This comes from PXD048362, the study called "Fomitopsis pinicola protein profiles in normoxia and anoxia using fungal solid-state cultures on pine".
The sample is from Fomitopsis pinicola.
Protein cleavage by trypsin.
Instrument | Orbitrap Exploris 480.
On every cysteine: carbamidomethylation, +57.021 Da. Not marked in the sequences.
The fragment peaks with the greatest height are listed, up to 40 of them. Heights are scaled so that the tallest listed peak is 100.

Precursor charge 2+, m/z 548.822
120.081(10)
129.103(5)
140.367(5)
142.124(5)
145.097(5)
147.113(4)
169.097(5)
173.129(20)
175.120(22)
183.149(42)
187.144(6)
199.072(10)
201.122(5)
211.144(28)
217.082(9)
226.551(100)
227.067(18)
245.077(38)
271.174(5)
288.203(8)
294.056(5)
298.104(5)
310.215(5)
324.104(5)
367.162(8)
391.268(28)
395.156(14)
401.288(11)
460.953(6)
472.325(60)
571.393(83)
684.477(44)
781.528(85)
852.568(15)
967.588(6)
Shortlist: {"EDAPLVAILR": "very high, 99%"}
Calculated monoisotopic mass: 1095.6288 Da
Backbone bonds with an ion: 9 of 9
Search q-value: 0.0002
Protein match: amidase (FOMPIDRAFT_130741, S8EQX9)
Precursor neutral mass: 1095.629 Da
Assignments: [(169.097, "internal-AP"), (175.120, "y(1)+"), (183.149, "internal-PL-CO"), (211.144, "internal-PL"), (217.082, "a(2)+"), (227.067, "b(2)-H2O+"), (245.077, "b(2)+"), (271.174, "y(2)-NH3+"), (288.203, "y(2)+"), (298.104, "b(3)-H2O+"), (310.215, "internal-PLV"), (391.268, "y(7)++"), (395.156, "b(4)-H2O+"), (401.288, "y(3)+"), (472.325, "y(4)+"), (571.393, "y(5)+"), (684.477, "y(6)+"), (781.528, "y(7)+"), (852.568, "y(8)+"), (967.588, "y(9)+")]